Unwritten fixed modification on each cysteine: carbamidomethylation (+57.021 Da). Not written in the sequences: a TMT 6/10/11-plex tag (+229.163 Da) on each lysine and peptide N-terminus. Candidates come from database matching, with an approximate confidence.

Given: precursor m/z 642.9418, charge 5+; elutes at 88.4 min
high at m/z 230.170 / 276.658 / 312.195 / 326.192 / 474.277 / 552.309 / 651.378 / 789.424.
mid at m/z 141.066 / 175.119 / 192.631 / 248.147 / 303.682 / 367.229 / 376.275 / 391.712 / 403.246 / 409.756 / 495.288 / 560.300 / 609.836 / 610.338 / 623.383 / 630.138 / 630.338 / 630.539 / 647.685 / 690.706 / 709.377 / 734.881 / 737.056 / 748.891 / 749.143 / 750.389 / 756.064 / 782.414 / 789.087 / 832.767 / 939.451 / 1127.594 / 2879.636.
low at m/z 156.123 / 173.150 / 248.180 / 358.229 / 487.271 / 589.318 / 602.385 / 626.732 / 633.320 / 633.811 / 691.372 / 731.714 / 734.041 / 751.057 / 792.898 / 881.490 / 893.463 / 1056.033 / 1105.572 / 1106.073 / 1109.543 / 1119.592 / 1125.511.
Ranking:
- HQGVMVGM[Oxidation]GQKDSYVGDEAQSKR: probable
Mods: oxidation on M8
Chemical formula: C127[13C]12H227N36[15N]3O43S2
Monoisotopic mass: 3209.6530 Da
Intensity explained: 62%
Bonds covered: 15 of 22
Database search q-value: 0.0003
Neutral mass: 3209.673 Da
Peak annotations: y1 (175.12) | whole tag (230.17) | b2^2 (248.15) | b3^2 (276.66) | b4^2 (326.19) | b1 (367.23) | b5^2 (391.71) | y5^2 (409.76) | y6^2 (474.28) | b2 (495.29) | b3 (552.31) | y8^2 (560.30) | y3-17 (602.39) | y9^2 (609.84) | y9^2 13C (610.34) | a4 (623.38) | p-64^5 (630.14) | p-64^5 13C (630.34) | p-64^5 13C2 (630.54) | y13^3 (647.69) | b4 (651.38) | y10^2 (691.37) | y15^3 (709.38) | y11^2 (734.88) | b5 (782.41) | b6 (881.49) | y8 (1119.59)

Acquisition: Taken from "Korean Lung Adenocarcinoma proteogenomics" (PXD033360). The sample comes from Homo sapiens. Peptides were produced with trypsin as the protease. Which instrument and fragmentation? Q Exactive and HCD.